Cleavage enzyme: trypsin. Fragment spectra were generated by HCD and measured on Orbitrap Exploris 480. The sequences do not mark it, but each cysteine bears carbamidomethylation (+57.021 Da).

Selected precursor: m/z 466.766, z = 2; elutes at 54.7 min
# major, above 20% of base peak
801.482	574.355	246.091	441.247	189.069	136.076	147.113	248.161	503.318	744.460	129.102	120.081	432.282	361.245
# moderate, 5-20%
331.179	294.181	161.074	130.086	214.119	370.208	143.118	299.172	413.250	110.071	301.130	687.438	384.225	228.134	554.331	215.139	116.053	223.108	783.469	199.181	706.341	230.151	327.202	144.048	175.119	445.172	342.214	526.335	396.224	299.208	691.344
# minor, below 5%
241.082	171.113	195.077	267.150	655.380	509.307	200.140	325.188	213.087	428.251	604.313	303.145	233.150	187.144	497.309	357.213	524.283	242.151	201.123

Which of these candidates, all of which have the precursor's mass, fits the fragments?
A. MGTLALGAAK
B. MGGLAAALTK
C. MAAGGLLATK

Answer: B
Matching the b and y ions to the spectrum gives 5 for A, 11 for B and 4 for C.

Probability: 99%
Peak labels: 129.102 (y1-H2O), 130.086 (y1-NH3), 143.118 (internal GL-CO), 147.113 (y1), 161.074 (a2), 171.113 (internal GL), 187.144 (internal LT-CO), 189.069 (b2), 214.119 (internal AAA), 215.139 (internal LT), 228.134 (internal GGL), 230.151 (y2-H2O), 242.151 (internal GLA), 246.091 (b3), 248.161 (y2), 299.172 (internal GGLA), 327.202 (internal LAAA), 357.213 (internal AALT), 361.245 (y3), 432.282 (y4), 503.318 (y5), 574.355 (y6), 687.438 (y7), 744.460 (y8), 783.469 (y9-H2O), 801.482 (y9)